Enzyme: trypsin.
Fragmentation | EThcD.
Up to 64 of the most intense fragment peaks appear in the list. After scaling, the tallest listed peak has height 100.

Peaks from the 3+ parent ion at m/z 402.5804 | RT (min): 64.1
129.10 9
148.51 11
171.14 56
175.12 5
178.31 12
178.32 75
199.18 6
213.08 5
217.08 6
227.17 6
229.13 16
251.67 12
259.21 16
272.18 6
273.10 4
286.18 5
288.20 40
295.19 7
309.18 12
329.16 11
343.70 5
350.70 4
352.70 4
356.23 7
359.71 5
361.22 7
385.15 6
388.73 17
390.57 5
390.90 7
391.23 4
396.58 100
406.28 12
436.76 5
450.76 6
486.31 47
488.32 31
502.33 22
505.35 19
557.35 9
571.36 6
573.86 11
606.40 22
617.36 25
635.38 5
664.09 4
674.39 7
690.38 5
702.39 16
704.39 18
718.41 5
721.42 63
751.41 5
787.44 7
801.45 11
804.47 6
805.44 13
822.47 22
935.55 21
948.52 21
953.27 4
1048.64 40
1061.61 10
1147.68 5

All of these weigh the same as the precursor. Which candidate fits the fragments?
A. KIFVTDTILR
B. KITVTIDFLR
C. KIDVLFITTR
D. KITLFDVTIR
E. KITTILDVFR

The answer is A. Count of matched b, y, c and z ions: 27 for A, 8 for B, 5 for C, 11 for D and 5 for E.

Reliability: confident, 99%
Fragment ions: 175.12 -> y1, 199.18 -> int IL-CO, 217.08 -> int TD, 227.17 -> int IL, 251.67 -> y4^2, 259.21 -> c2, 272.18 -> z2, 286.18 -> b5-H2O^2, 288.20 -> y2, 295.19 -> b5^2, 309.18 -> y5^2, 343.70 -> b6-H2O^2, 350.70 -> y6-H2O^2, 352.70 -> b6^2, 359.71 -> y6^2, 396.58 -> parent-H2O^3, 406.28 -> c3, 450.76 -> b8-H2O^2, 486.31 -> z4, 488.32 -> b4, 502.33 -> y4, 505.35 -> c4, 571.36 -> b5-H2O, 606.40 -> c5, 617.36 -> y5, 702.39 -> z6, 704.39 -> b6, 718.41 -> y6, 721.42 -> c6, 787.44 -> b7-H2O, 801.45 -> z7, 805.44 -> b7, 822.47 -> c7, 935.55 -> c8, 948.52 -> z8, 1048.64 -> c9, 1061.61 -> z9